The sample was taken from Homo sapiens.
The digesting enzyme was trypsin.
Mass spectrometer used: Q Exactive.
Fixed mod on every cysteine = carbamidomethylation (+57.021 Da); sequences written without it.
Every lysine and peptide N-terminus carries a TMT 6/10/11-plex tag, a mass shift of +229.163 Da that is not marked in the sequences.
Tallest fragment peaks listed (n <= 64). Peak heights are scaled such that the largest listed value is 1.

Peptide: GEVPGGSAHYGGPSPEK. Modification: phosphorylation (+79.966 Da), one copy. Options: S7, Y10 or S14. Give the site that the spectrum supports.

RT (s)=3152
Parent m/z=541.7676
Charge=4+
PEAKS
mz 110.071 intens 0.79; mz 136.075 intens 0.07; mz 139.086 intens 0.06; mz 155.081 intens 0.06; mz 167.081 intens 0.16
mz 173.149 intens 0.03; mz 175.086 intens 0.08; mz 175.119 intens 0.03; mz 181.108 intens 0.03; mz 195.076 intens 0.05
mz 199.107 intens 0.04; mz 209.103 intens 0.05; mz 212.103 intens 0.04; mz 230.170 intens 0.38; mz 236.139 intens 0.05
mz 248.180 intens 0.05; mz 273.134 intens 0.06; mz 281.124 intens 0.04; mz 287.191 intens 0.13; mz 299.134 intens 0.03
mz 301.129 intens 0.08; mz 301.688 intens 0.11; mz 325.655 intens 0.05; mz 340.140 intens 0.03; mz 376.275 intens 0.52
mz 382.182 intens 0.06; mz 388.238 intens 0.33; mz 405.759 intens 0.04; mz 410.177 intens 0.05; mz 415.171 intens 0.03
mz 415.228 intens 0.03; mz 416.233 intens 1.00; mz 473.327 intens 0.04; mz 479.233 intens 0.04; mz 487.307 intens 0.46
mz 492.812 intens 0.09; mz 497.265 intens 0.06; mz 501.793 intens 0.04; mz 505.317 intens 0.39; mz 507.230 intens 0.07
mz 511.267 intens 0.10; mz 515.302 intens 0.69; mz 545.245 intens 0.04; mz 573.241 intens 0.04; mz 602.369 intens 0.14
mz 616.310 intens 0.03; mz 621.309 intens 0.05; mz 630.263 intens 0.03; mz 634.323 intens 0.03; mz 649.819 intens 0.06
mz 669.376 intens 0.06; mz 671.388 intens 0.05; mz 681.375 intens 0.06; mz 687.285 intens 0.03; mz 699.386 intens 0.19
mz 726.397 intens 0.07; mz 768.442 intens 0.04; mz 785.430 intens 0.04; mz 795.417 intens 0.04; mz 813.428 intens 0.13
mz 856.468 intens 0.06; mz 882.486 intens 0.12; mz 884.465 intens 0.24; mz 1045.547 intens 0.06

The peptide is GEVPGGSAHYGGPS[+79.9663]PEK, with the modification on S14. Checked against b11 2+ at 621.309 and b12 2+ at 649.819: S14 fits, no fit for Y10. When tested against b9 2+ at 511.267, b7 at 813.428 and b8 at 884.465, the placement at S14 holds and the placement at S7 does not.

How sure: near certain
Identified fragments: {"immonium H": 110.071, "immonium Y": 136.075, "internal PG": 155.081, "internal AH-CO": 181.108, "internal AH": 209.103, "internal PGG": 212.103, "cleaved tag": 230.170, "internal HY-CO": 273.134, "b1": 287.191, "internal PGGS": 299.134, "internal HY": 301.129, "y3 2+": 301.688, "y1": 376.275, "a2": 388.238, "internal HYGG": 415.171, "b2": 416.233, "a3": 487.307, "y2": 505.317, "internal PGGSAH": 507.230, "b9 2+": 511.267, "b3": 515.302, "y3": 602.369, "b11 2+": 621.309, "b12 2+": 649.819, "b5": 669.376, "y4-H3PO4": 671.388, "b6": 726.397, "y5-H3PO4": 768.442, "a7": 785.430, "b7-H2O": 795.417, "b7": 813.428, "a8": 856.468, "y7-H3PO4": 882.486, "b8": 884.465, "y8-H3PO4": 1045.547}